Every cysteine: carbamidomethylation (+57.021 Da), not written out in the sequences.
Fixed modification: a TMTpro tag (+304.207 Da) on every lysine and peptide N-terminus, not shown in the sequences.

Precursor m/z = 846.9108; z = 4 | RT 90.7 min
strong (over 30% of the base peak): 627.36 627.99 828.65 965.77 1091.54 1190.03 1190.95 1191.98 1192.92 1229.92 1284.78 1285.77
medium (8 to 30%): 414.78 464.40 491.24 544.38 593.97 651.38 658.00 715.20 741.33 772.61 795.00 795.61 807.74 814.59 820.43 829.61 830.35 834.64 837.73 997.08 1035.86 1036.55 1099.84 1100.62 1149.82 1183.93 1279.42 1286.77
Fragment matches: b5²⁺ 414.78; b6²⁺ 464.40; b2 491.24; b7²⁺ 544.38; b8²⁺ 593.97; y5 651.38; b9²⁺ 658.00; b10²⁺ 715.20; b11²⁺ 772.61; y21³⁺ 820.43; b5 828.65; b12²⁺ 830.35; y7-NH3 834.64; y25³⁺ 965.77; b15²⁺ 997.08; y9 1035.86; y20²⁺ 1149.82; y21²⁺ 1229.92; y22²⁺ 1279.42
Ranking:
* ADSHLVCVQNDDGNYQTQAISIHNQPR - 0.90
PTMs: only the fixed ones
Calculated monoisotopic mass: 3383.6238 Da
Bonds covered: 12 of 26
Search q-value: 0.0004
From protein: Zinc finger FYVE domain-containing protein 9 (ZFYVE9, O95405)
Residues: 1169-1195
Taxon: Homo sapiens
Stretches of unproven order: A1-D2, S3-L5, G13-Y15, Q16-Q18, A19-I22, H23-R27

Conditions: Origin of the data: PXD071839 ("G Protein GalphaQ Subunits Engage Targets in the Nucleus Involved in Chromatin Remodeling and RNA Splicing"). The analysed material came from Homo sapiens. Sample details: strain: HEK293A; material: cells; extract: streptavidin pulldown of biotinylated proteins; multiplexed conditions: Galphaq(Q209L)-TurboID, Galphaq(wild type)-TurboID, TurboID-CaaX control. Digest: trypsin. These are CID spectra acquired on Orbitrap Fusion. MS2 resolution: low (0.5 m/z tolerance).